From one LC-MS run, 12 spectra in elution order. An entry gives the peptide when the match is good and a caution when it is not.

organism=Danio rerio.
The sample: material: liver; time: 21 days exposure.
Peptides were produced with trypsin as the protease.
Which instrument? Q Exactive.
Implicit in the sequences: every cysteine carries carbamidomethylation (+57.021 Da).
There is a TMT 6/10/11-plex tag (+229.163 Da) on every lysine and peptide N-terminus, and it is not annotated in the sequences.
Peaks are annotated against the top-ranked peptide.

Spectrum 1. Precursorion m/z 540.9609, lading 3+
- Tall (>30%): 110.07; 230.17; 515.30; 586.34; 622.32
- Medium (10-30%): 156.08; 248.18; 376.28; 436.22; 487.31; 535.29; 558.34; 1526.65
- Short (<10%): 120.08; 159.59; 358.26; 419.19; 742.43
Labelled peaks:
436.22 → y4
535.29 → y5
622.32 → y6
515.30 → b3
586.34 → b4
742.43 → b6
419.19 → y4-NH3
358.26 → a2
487.31 → a3
558.34 → a4
230.17 → tag ion
Call: GVEAVGGSLSVSSSR
Reliability: 0.90
Could also be: none
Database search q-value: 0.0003
Protein match: Cytochrome b-c1 complex subunit 2, mitochondrial (uqcrc2b, Q6IQ59)
Protein's organism: Danio rerio

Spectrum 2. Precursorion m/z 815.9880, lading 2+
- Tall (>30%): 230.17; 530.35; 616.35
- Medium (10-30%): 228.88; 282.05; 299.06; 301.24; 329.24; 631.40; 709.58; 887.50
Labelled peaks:
530.35 → y3
631.40 → y4
329.24 → b1
616.35 → b4
887.50 → b7
301.24 → a1
230.17 → tag ion
Call: VTGEITGLTPGK
Reliability: 0.90
Could also be: none
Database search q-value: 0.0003
Protein match: Superoxide dismutase [Cu-Zn] (sod1, O73872)
Protein's organism: Danio rerio

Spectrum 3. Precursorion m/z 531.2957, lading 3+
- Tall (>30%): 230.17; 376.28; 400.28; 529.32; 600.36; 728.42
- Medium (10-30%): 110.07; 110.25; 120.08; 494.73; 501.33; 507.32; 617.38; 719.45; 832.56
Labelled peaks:
376.28 → y1
507.32 → y2
400.28 → b2
529.32 → b3
600.36 → b4
728.42 → b5
501.33 → a3
230.17 → tag ion
Call: GLEAQVEEMK
Reliability: 0.99
Could also be: none
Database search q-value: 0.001
Protein match: Myosin-11a isoform X1 (myh11a, A0A8M9QFE6)
Protein's organism: Danio rerio

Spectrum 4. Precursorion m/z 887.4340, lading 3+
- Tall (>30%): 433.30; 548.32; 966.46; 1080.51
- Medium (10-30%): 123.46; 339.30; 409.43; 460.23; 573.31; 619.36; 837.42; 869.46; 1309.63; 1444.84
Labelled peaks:
433.30 → y2
548.32 → y3
619.36 → y4
869.46 → y6
460.23 → b2
573.31 → b3
837.42 → b5
966.46 → b6
1080.51 → b7
Call: DDITYENVEPVSEASYADGK
Reliability: 0.90
Could also be: none
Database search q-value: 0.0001
Protein match: Complement factor H (cfh, E2FHP4)
Protein's organism: Danio rerio

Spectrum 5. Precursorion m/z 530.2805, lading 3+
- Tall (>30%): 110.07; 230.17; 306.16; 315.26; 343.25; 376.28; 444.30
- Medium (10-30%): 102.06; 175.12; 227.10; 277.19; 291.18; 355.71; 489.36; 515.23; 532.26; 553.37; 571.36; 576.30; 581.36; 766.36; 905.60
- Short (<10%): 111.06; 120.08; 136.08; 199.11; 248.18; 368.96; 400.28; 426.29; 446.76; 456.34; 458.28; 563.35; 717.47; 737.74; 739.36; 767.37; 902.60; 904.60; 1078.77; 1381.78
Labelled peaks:
175.12 → y1
306.16 → y2
532.26 → y4
766.36 → y6
343.25 → b1
444.30 → b2
581.36 → b3
291.18 → b3^2
355.71 → b4^2
515.23 → y4-NH3
426.29 → b2-H2O
563.35 → b3-H2O
446.76 → b6-H2O^2
315.26 → a1
553.37 → a3
199.11 → PE-CO internal
227.10 → PE internal
102.06 → imm. E
110.07 → imm. H
120.08 → imm. F
230.17 → tag ion
Call: LTHELSFPEMR
Reliability: 0.99
Could also be: none
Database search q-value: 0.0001
Protein match: Cytochrome c oxidase subunit 4 (cox4i1l, F1R6I1)
Protein's organism: Danio rerio

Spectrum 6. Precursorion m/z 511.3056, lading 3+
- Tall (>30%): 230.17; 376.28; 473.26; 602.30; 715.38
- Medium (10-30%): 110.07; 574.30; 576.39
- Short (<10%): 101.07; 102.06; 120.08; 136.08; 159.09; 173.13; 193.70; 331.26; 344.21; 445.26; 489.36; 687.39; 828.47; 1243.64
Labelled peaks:
376.28 → y1
489.36 → y2
576.39 → y3
344.21 → b1
473.26 → b2
602.30 → b3
715.38 → b4
828.47 → b5
445.26 → a2
574.30 → a3
687.39 → a4
101.07 → imm. Q
102.06 → imm. E
230.17 → tag ion
Call: NEEILQSLK
Reliability: 0.99
Could also be: none
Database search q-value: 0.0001
Protein match: Glutathione peroxidase (gpx1a, A0A8M1N370)
Protein's organism: Danio rerio

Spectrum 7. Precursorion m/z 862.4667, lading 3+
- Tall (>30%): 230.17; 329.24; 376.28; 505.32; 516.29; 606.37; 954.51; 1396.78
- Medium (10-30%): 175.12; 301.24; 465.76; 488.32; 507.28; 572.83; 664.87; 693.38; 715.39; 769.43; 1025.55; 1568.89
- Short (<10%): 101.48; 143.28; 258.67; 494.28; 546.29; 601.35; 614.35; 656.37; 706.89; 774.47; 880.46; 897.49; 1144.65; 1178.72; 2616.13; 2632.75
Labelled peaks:
376.28 → y1
505.32 → y2
606.37 → y3
769.43 → y4
897.49 → y5
954.51 → y6
1025.55 → y7
465.76 → b6^2
516.29 → b7^2
1144.65 → b8
572.83 → b8^2
880.46 → y5-NH3
507.28 → b7-H2O^2
614.35 → b9-H2O^2
664.87 → b10-H2O^2
715.39 → b11-H2O^2
230.17 → tag ion
Call: RSESLQTITTTLAGQYTEK
Reliability: 0.90
Could also be: none
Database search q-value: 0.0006

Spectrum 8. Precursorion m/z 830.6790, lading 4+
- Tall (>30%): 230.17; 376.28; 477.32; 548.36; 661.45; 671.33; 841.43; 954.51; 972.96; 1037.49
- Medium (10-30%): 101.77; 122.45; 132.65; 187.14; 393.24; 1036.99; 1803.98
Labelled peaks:
376.28 → y1
477.32 → y2
548.36 → y3
661.45 → y4
393.24 → b1
671.33 → b3
841.43 → b5
954.51 → b6
972.96 → b14^2
1036.99 → b15^2
230.17 → tag ion
1037.49 → b15^2 13C
Call: YYDLGLPYRDQTDDQVTIDSAIATK
Reliability: 0.90
Could also be: none
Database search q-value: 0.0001
Protein match: Isocitrate dehydrogenase [NADP] (idh2, Q7ZUP6)
Protein's organism: Danio rerio

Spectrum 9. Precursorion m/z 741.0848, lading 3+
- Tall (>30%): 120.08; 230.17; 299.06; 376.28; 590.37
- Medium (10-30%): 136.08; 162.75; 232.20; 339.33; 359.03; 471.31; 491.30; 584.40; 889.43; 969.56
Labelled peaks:
376.28 → y1
491.30 → y2
590.37 → y3
471.31 → b2
584.40 → b3
969.56 → b7
120.08 → imm. F
230.17 → tag ion
Call: QIIVDNGFVDSTLVDK
Reliability: 0.90
Could also be: none
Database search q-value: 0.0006
Protein match: Arylamine N-acetyltransferase, pineal gland isozyme NAT-10 isoform X1 (zgc:103601, A0AC58FYW9)
Protein's organism: Danio rerio

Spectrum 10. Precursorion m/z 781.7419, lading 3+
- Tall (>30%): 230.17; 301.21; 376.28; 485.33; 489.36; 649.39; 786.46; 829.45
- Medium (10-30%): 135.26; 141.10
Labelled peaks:
376.28 → y1
489.36 → y2
649.39 → y3
786.46 → y4
829.45 → b5
230.17 → tag ion
Call: EIIEDLNNCLNHCIK
Reliability: 0.90
Could also be: none
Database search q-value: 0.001
Protein match: Apolipoprotein Bb, tandem duplicate 1 isoform X1 (apobb.1, A0A8M2B7H0)
Protein's organism: Danio rerio

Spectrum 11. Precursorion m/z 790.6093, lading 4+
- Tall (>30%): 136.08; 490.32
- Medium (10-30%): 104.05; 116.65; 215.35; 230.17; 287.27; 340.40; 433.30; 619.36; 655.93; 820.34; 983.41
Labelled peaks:
433.30 → y2
490.32 → y3
619.36 → y4
820.34 → b5
983.41 → b6
104.05 → imm. M
136.08 → imm. Y
230.17 → tag ion
Call: DCNNSYPGMITDTMFCAGYLEGGK
Reliability: 0.60
Could also be: none

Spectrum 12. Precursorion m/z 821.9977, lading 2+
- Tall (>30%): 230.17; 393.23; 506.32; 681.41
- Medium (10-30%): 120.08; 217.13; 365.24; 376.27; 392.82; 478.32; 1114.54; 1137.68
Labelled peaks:
376.27 → y1
681.41 → y4
1137.68 → y8
393.23 → b1
506.32 → b2
365.24 → a1
478.32 → a2
120.08 → imm. F
230.17 → tag ion
Call: YLPFLVGFTK
Reliability: 0.90
Could also be: none
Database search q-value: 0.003
Protein match: Epoxide hydrolase (ephx5, A0A8M9QAE5)
Protein's organism: Danio rerio